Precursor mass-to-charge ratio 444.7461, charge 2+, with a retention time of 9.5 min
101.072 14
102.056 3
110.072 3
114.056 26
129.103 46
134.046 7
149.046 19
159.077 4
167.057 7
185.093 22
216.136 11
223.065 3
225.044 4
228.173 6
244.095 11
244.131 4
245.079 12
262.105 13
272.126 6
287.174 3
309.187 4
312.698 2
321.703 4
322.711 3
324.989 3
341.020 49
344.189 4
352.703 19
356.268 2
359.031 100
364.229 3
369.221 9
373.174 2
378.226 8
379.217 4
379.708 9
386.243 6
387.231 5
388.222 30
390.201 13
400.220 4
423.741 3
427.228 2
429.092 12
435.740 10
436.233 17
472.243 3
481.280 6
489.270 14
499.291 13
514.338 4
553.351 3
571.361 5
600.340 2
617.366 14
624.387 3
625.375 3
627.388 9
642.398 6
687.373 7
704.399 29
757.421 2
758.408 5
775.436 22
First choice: (+42.01)-AASKVKQD
Probability: 0.99
Other candidates: none in contention
Modifications: acetylation on the N-terminus; Mass error: +7.2 ppm; Protein's organism: Homo sapiens; Observed mass: 887.478 Da; Order taken from the database: none
Peak labels: imm(Q) 101.072, b(1) 114.056, y(1) 134.046, int AS 159.077, b(2) 185.093, int SK 216.136, int KV 228.173, y(2)-H2O 244.095, a(3) 244.131, y(2)-NH3 245.079, y(2) 262.105, b(3) 272.126, int ASK 287.174, y(5)^2 309.187, y(6)-NH3^2 344.189, y(6)^2 352.703, int KVK 356.268, b(7)-H2O^2 369.221, y(3)-NH3 373.174, b(7)^2 378.226, y(7)-H2O^2 379.217, y(7)-NH3^2 379.708, int ASKV 386.243, y(7)^2 388.222, y(3) 390.201, b(4) 400.220, parent-H2O^2 435.740, parent-NH3^2 436.233, y(4)-NH3 472.243, b(5)-H2O 481.280, y(4) 489.270, b(5) 499.291, y(5)-NH3 600.340, y(5) 617.366, b(6) 627.388, y(6)-NH3 687.373, y(6) 704.399, y(7)-H2O 757.421, y(7)-NH3 758.408, y(7) 775.436

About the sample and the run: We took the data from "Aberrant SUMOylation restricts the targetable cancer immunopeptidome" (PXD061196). Taxon: Homo sapiens. Sample details: strain: Karpas-1106P; material: cells (cell line); health: primary mediastinal large B-cell lymphoma; extract: HLA class-I bound peptides (W6/32 immunopurification). The analysis was done without digesting the sample with a protease. Fragmentation by HCD; spectra measured on Q Exactive.